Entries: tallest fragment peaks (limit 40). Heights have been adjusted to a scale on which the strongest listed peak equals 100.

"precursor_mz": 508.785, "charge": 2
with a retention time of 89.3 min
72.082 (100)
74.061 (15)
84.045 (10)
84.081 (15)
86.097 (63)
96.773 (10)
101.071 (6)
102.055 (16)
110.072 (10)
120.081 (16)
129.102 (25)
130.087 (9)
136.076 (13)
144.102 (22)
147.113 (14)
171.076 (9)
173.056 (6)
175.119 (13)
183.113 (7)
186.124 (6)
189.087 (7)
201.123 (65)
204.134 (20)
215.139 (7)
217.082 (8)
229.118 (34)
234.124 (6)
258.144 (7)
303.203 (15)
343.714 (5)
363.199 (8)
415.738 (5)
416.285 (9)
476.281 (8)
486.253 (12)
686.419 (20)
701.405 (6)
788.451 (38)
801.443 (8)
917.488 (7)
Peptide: VESGDILVGK - secure, 99%
Modified residues: none
Elemental formula: C44H77N11O16
Theoretical neutral mass: 1015.5550 Da
Backbone bonds with an ion: 6 of 9
Observed mass: 1015.555 Da
Peptide ends: one end was not made by the enzyme
Explained peaks: 72.082 -> Imm-V, 201.123 -> a2, 86.097 -> Imm-L/I, 788.451 -> y8, 229.118 -> b2, 129.102 -> y1-H2O, 204.134 -> y2, 102.055 -> Imm-E, 84.081 -> Imm-K-NH3, 303.203 -> y3, 147.113 -> y1, 84.045 -> Imm-E-H2O, 130.087 -> y1-NH3, 416.285 -> y4, 217.082 -> internal-ES, 917.488 -> y9, 189.087 -> internal-ES-CO, 173.056 -> internal-GD, 186.124 -> y2-H2O

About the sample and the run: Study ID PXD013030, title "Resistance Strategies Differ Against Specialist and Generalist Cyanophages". The peptides come from proteins digested with trypsin. These are HCD spectra acquired on Q Exactive.